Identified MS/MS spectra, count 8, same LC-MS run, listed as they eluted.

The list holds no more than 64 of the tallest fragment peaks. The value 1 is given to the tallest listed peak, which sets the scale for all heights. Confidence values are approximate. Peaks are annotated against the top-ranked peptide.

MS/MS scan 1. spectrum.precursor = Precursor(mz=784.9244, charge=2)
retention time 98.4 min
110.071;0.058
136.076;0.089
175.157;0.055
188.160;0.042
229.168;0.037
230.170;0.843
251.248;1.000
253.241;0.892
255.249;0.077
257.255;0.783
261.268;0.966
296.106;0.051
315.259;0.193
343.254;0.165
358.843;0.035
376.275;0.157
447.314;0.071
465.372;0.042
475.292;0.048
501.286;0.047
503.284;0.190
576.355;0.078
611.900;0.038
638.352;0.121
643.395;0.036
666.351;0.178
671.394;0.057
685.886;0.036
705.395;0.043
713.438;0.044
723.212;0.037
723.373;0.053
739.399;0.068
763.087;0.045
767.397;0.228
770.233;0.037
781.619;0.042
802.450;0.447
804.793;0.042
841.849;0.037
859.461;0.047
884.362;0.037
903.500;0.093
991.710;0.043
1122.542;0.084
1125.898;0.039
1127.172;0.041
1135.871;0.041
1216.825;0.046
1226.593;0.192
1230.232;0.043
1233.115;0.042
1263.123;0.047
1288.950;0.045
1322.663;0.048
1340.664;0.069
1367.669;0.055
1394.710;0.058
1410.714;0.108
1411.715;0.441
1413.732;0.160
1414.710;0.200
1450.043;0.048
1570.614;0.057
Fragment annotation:
- 376.275: y1 +K[TMT6plex]
- 447.314: y2 +A
- 576.355: y3 +E
- 705.395: y4 +E
- 802.450: y5 +P
- 903.500: y6 +T
- 1226.593: y8 +C[Carbamidomethyl]Y
- 343.254: b1 +[TMT6plex]-I
- 503.284: b2 +C[Carbamidomethyl]
- 666.351: b3 +Y
- 767.397: b4 +T
- 1122.542: b7 +PEE
- 315.259: a1
- 475.292: a2
- 638.352: a3
- 739.399: a4
- 136.076: imm. Y
- 230.170: intact tag
Possible sequences:
- [TMT6plex]-IC[Carbamidomethyl]YTPEEAK[TMT6plex], 0.99
Monoisotopic mass: 1567.8322 Da
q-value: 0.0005
Species: Mytilus galloprovincialis
Order not fixed by the main ion series: none

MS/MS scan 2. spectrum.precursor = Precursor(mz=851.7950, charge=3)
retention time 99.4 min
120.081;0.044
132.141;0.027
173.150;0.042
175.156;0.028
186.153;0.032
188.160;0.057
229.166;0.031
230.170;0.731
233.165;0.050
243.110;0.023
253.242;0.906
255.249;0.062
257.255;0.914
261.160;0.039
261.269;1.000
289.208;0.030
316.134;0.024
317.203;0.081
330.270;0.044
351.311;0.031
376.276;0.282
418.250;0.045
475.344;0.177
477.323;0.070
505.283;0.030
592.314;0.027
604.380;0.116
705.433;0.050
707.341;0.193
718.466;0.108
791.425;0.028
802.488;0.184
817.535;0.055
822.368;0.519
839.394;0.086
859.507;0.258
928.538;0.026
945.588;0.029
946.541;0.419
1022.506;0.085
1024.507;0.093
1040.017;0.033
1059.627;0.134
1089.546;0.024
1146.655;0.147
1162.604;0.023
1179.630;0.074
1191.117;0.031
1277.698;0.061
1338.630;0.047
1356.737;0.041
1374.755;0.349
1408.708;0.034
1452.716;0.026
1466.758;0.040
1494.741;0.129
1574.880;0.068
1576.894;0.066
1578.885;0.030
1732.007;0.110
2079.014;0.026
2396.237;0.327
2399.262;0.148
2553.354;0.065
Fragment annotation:
- 376.276: y1 +K[TMT6plex]
- 475.344: y2 +V
- 705.433: y4 +TE
- 802.488: y5 +P
- 859.507: y6 +G
- 946.541: y7 +S
- 1059.627: y8 +I
- 1146.655: y9 +S
- 1277.698: y10 +M
- 1374.755: y11 +P
- 1732.007: y12 +K[TMT6plex]
- 317.203: b1 +[TMT6plex]-S
- 418.250: b2 +T
- 505.283: b3 +S
- 592.314: b4 +S
- 707.341: b5 +D
- 822.368: b6 +D
- 1179.630: b7 +K[TMT6plex]
- 1494.741: b10 +PMS
- 2079.014: b16
- 1040.017: b16++
- 1089.546: b17++ +V
- 928.538: y7-H2O
- 1356.737: y11-H2O
- 1162.604: b7-NH3
- 289.208: a1
- 1466.758: a10
- 2553.354: precursor
- 316.134: internal PMS
- 230.170: intact tag
Possible sequences:
- [TMT6plex]-STSSDDK[TMT6plex]PMSISGPTEVK[TMT6plex], 0.99
Monoisotopic mass: 2552.3612 Da
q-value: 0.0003
Species: Mytilus galloprovincialis
Order not fixed by the main ion series: T15-E16

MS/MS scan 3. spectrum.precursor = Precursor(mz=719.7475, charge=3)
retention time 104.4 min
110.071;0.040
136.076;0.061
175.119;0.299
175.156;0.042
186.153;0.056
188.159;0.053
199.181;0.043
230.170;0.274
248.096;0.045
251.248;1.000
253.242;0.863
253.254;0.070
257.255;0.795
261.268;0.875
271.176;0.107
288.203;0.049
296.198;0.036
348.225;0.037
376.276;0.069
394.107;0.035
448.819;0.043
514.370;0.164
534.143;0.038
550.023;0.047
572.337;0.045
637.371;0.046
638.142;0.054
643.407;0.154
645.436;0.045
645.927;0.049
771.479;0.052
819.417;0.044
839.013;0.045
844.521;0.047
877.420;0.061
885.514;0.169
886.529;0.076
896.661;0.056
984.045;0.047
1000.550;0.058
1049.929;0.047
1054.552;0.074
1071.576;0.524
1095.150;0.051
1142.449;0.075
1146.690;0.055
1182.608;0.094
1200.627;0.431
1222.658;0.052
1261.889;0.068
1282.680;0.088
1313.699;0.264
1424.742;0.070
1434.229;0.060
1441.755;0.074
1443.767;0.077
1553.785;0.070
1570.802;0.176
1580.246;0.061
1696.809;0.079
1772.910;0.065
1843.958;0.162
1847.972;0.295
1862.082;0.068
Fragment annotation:
- 175.119: y1 +R
- 288.203: y2 +I
- 514.370: y4 +LI
- 643.407: y5 +E
- 771.479: y6 +Q
- 885.514: y7 +N
- 1071.576: y9 +GE
- 1200.627: y10 +E
- 1313.699: y11 +L
- 1441.755: y12 +Q
- 1570.802: y13 +E
- 844.521: b3 +[TMT6plex]-K[TMT6plex]EQ
- 572.337: b6++ +LEG
- 271.176: y2-NH3
- 1054.552: y9-NH3
- 1182.608: y10-H2O
- 1424.742: y12-NH3
- 1553.785: y13-NH3
- 230.170: intact tag
Possible sequences:
- [TMT6plex]-K[TMT6plex]EQLEGENQELIIR, 0.99
Monoisotopic mass: 2156.2207 Da
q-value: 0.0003
Species: Mytilus galloprovincialis
Order not fixed by the main ion series: none

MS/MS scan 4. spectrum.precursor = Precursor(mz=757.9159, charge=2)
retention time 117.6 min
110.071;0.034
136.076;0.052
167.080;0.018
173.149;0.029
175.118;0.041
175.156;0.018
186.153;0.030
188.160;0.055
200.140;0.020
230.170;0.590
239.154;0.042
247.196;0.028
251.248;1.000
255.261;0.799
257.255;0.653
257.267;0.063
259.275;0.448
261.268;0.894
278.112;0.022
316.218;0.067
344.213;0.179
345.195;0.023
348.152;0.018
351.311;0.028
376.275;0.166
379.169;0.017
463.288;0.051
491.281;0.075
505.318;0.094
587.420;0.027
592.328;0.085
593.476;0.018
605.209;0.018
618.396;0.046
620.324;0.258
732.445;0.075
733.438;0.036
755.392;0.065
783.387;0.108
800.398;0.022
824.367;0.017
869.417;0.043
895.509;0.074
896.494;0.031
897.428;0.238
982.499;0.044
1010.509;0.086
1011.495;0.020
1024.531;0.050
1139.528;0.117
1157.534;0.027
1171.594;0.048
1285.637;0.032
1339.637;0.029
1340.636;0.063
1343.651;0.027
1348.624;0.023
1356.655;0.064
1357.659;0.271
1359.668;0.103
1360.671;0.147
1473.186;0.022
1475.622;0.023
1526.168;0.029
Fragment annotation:
- 376.275: y1 +K[TMT6plex]
- 505.318: y2 +E
- 618.396: y3 +L
- 732.445: y4 +N
- 895.509: y5 +Y
- 344.213: b1 +[TMT6plex]-N
- 491.281: b2 +F
- 620.324: b3 +E
- 783.387: b4 +Y
- 897.428: b5 +N
- 1010.509: b6 +L
- 316.218: a1
- 463.288: a2
- 592.328: a3
- 755.392: a4
- 136.076: imm. Y
- 230.170: intact tag
Possible sequences:
- [TMT6plex]-NFEYNLEK[TMT6plex], 0.99
Monoisotopic mass: 1513.8182 Da
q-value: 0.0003
Species: Mytilus galloprovincialis
Order not fixed by the main ion series: none

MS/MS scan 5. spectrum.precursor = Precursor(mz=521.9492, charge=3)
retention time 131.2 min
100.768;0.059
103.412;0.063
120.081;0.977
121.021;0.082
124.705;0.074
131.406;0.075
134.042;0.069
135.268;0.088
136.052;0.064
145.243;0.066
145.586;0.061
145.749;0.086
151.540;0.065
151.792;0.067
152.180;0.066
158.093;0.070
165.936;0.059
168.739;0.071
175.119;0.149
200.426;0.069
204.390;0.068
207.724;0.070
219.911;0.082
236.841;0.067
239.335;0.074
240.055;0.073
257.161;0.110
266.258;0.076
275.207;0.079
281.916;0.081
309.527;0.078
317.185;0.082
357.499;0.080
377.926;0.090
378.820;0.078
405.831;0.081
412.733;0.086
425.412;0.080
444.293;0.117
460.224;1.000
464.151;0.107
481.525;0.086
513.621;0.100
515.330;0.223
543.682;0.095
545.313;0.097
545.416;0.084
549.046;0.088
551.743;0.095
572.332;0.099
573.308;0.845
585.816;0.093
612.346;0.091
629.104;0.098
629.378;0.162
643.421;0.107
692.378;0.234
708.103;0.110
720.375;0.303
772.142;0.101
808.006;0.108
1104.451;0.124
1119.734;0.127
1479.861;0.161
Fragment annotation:
- 175.119: y1 +R
- 444.293: y4 +GIV
- 515.330: y5 +A
- 629.378: y6 +N
- 460.224: b2 +[TMT6plex]-DD
- 573.308: b3 +L
- 720.375: b4 +F
- 158.093: y1-NH3
- 257.161: y2-NH3
- 612.346: y6-NH3
- 545.313: a3
- 692.378: a4
- 120.081: imm. F
Possible sequences:
- [TMT6plex]-DDLFNTNAGIVR, 0.99
Monoisotopic mass: 1562.8256 Da
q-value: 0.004
Species: Mytilus galloprovincialis
Order not fixed by the main ion series: D1-D2, N5-T6, G9-V11

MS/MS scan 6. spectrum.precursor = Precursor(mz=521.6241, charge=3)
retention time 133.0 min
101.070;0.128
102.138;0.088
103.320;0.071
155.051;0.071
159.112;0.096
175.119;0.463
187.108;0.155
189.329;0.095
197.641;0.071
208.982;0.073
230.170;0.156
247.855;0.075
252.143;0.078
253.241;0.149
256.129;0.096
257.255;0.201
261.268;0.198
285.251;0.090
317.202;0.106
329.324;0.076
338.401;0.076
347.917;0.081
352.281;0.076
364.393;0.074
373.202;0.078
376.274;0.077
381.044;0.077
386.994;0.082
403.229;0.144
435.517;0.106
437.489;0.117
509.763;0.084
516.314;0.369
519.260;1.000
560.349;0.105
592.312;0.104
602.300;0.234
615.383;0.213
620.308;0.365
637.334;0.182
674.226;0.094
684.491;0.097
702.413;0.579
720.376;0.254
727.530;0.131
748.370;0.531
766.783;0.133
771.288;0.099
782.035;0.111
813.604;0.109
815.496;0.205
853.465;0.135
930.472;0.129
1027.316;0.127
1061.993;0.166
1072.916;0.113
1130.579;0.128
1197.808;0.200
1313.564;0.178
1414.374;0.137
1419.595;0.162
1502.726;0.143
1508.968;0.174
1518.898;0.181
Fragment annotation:
- 175.119: y1 +R
- 403.229: y3 +LD
- 516.314: y4 +L
- 615.383: y5 +V
- 702.413: y6 +S
- 815.496: y7 +L
- 317.202: b1 +[TMT6plex]-S
- 519.260: b3 +SD
- 620.308: b4 +T
- 748.370: b5 +Q
- 602.300: b4-H2O
- 930.472: b7-H2O
- 592.312: a4
- 720.376: a5
- 159.112: internal SV-CO
- 187.108: internal SV
- 101.070: imm. Q
- 230.170: intact tag
Possible sequences:
- [TMT6plex]-SSDTQLSVLLDR, 0.99
Monoisotopic mass: 1561.8514 Da
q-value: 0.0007
Species: Mytilus galloprovincialis
Order not fixed by the main ion series: S2-D3, L10-D11

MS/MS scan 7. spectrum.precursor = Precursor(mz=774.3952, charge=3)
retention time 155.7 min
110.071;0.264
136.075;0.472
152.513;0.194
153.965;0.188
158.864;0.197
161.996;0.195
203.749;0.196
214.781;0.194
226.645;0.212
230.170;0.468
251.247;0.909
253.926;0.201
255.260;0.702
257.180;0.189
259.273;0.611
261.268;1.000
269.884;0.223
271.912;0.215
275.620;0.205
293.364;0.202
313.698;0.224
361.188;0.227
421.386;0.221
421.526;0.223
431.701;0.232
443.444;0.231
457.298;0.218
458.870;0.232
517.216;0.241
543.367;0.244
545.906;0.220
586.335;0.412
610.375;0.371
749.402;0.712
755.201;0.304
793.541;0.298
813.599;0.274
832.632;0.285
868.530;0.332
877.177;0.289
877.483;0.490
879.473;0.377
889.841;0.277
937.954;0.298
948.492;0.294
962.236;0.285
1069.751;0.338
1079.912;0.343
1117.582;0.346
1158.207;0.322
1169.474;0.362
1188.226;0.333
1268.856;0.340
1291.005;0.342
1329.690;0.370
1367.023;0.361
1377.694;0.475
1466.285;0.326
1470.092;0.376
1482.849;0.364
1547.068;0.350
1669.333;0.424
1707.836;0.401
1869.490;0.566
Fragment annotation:
- 610.375: y3 +FSK[TMT6plex]
- 879.473: y6 +PGD
- 457.298: b2 +[TMT6plex]-IN
- 586.335: b3 +E
- 749.402: b4 +Y
- 948.492: y7-H2O
- 136.075: imm. Y
- 230.170: intact tag
Possible sequences:
- [TMT6plex]-INEYIAGSYDSPGDFSK[TMT6plex], 0.90
Monoisotopic mass: 2320.1629 Da
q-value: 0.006
Species: Mytilus galloprovincialis
Order not fixed by the main ion series: I1-N2, I5-S11, P12-D14, F15-K17

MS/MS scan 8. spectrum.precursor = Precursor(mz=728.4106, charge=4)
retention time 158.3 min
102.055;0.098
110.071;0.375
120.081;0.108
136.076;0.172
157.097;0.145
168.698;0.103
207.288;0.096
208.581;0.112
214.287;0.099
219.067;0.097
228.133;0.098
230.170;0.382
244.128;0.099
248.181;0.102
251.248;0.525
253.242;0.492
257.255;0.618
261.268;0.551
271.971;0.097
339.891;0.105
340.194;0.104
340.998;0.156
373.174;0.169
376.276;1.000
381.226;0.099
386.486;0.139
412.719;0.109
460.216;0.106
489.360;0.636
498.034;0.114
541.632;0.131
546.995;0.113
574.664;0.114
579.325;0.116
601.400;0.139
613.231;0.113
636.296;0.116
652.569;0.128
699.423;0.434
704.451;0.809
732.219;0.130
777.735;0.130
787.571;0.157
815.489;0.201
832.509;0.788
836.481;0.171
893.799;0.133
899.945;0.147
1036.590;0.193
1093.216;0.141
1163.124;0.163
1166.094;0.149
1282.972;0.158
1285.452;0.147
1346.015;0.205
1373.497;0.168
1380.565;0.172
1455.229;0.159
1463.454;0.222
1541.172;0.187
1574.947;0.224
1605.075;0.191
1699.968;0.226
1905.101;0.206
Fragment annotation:
- 376.276: y1 +K[TMT6plex]
- 489.360: y2 +I
- 704.451: y4 +SQ
- 832.509: y5 +Q
- 699.423: b4
- 836.481: b5 +H
- 1036.590: b7 +TV
- 815.489: y5-NH3
- 373.174: internal TGVD
- 102.055: imm. E
- 110.071: imm. H
- 230.170: intact tag
Possible sequences:
- [TMT6plex]-LQVEHTVTEEVTGVDLVQSQIK[TMT6plex], 0.90
Monoisotopic mass: 2909.6115 Da
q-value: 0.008
Species: Mytilus galloprovincialis
Order not fixed by the main ion series: L1-E4, T6-V7, T8-V17, S19-Q20

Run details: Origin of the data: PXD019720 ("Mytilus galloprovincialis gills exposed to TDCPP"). Taxonomy: Mytilus galloprovincialis. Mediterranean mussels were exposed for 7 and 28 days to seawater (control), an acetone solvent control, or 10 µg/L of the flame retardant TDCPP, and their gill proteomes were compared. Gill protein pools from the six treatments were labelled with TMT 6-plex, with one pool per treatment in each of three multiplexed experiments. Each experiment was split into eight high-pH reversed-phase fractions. Peptides were generated by digestion with trypsin. Source instrument: LTQ Orbitrap Elite.